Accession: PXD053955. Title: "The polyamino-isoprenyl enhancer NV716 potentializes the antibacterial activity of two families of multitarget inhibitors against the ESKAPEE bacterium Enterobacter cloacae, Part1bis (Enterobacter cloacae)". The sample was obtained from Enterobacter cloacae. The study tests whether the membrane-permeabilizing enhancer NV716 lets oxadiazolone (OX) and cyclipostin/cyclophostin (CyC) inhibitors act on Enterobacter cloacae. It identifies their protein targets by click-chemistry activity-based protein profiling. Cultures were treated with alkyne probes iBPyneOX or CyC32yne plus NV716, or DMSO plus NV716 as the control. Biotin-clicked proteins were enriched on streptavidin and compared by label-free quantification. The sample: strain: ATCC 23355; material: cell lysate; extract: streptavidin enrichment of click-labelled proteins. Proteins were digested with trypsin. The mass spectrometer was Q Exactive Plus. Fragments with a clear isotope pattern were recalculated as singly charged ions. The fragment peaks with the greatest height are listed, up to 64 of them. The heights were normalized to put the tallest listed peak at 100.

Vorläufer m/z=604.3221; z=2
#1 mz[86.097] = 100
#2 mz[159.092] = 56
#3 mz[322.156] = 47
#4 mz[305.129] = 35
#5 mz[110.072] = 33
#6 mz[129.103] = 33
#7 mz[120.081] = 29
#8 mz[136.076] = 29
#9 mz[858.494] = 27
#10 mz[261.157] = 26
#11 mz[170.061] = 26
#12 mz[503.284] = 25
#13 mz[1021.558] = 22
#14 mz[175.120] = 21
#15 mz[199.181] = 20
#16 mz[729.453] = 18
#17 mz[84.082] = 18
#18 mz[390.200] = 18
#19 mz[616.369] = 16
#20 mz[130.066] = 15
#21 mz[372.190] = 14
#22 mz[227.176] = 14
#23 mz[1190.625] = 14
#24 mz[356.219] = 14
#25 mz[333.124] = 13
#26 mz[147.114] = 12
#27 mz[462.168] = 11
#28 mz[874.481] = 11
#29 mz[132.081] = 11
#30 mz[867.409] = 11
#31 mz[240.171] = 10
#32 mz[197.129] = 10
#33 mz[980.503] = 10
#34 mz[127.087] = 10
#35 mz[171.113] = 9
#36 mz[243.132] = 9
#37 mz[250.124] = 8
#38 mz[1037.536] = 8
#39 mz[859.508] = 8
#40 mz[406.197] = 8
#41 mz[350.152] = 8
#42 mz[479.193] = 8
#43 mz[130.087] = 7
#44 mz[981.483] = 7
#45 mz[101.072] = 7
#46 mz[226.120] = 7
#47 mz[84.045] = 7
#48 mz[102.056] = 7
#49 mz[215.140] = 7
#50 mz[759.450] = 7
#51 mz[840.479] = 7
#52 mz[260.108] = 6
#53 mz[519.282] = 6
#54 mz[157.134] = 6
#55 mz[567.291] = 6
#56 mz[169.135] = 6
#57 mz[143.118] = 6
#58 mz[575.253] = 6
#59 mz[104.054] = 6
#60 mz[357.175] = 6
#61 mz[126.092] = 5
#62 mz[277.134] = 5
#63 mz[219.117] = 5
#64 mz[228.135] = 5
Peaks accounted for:
y1 +K	147.114
y2 +N	261.157
y3 +E	390.200
y4 +I	503.284
y5 +I	616.369
y6 +L	729.453
y7 +E	858.494
y8 +Y	1021.558
b2 +WY	350.152
b3 +E	479.193
y1-H2O	129.103
y1-NH3	130.087
y3-H2O	372.190
y7-H2O	840.479
a2	322.156
int LI-CO	199.181
int EL-CO	215.140
int LI	227.176
int EL	243.132
int ELI	356.219
int YEL	406.197
int YELI	519.282
immonium E-H2O	84.045
immonium K-NH3	84.082
immonium L/I	86.097
immonium E	102.056
immonium Y	136.076
immonium W	159.092
Ranked matches: {"WYELIIENK": 0.99}
PTMs: none
Elemental formula: C58H86N12O16
Error: +1.0 ppm
Bonds covered: 8 of 8
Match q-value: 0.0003
Neutral mass: 1206.630 Da
Residues the ladder does not order: none